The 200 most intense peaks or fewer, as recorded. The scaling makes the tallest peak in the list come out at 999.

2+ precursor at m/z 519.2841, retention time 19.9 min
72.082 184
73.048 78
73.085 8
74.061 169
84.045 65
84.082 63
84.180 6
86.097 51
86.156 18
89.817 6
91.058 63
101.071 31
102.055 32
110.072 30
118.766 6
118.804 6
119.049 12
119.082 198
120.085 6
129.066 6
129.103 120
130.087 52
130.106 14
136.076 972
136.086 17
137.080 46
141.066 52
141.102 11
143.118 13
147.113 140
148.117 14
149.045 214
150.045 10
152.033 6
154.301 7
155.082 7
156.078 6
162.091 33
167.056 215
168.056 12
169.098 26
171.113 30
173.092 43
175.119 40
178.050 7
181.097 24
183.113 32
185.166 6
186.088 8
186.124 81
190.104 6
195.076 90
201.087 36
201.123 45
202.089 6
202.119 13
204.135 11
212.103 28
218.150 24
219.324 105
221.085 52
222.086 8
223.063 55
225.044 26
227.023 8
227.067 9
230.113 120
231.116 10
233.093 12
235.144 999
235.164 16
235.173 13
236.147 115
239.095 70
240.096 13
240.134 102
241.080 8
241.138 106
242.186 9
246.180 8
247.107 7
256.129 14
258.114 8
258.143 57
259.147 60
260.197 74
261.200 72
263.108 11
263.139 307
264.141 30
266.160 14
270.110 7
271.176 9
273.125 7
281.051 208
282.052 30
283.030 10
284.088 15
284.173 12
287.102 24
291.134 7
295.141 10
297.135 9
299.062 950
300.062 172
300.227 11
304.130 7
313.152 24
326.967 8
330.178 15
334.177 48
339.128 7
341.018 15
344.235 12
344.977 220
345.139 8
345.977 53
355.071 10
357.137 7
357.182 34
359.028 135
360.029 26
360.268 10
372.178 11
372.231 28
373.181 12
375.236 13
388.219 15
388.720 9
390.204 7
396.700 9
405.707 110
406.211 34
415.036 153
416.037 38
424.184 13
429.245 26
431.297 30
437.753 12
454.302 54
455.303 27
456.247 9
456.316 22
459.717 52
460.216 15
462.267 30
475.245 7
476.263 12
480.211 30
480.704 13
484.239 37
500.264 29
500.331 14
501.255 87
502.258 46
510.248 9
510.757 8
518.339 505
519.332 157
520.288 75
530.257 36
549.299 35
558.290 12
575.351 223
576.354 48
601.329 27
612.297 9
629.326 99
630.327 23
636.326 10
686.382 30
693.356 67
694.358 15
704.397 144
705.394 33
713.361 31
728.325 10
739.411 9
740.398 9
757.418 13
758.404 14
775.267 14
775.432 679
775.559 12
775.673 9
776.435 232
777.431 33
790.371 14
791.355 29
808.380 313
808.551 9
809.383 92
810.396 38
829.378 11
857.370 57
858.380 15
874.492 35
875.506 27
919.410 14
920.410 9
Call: YVAEGSK(+57.02)VK
Chance of being right: 75%
Other possibilities: none of these 25%
Labelled peaks: 72.082 is imm. V, 73.085 is imm. V iso1, 84.045 is imm. E-H2O, 84.082 is imm. K-NH3, 102.055 is imm. E, 129.103 is y(1)-H2O, 130.087 is y(1)-NH3, 130.106 is y(1)-H2O iso1, 136.076 is imm. Y, 137.080 is imm. Y iso1, 147.113 is y(1), 148.117 is y(1) iso1, 235.144 is a(2), 236.147 is a(2) iso1, 246.180 is y(2), 263.139 is b(2), 264.141 is b(2) iso1, 330.178 is GSK(+57.02) internal, 334.177 is b(3), 345.139 is AEGS internal, 388.219 is y(7)^2, 388.720 is y(7)^2 iso1, 396.700 is b(7)^2, 429.245 is y(8)-NH3^2, 431.297 is y(3), 437.753 is y(8)^2, 575.351 is y(5), 576.354 is y(5) iso1, 686.382 is y(6)-H2O, 704.397 is y(6), 705.394 is y(6) iso1, 757.418 is y(7)-H2O, 758.404 is y(7)-NH3, 775.432 is y(7), 776.435 is y(7) iso1, 874.492 is y(8)

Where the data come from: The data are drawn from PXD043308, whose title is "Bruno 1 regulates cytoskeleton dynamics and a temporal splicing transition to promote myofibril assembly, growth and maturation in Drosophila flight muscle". The origin of the sample is Drosophila melanogaster. Sample conditions: material: flight muscle. Digestion: trypsin. Spectra from Q Exactive HF, fragmentation method HCD.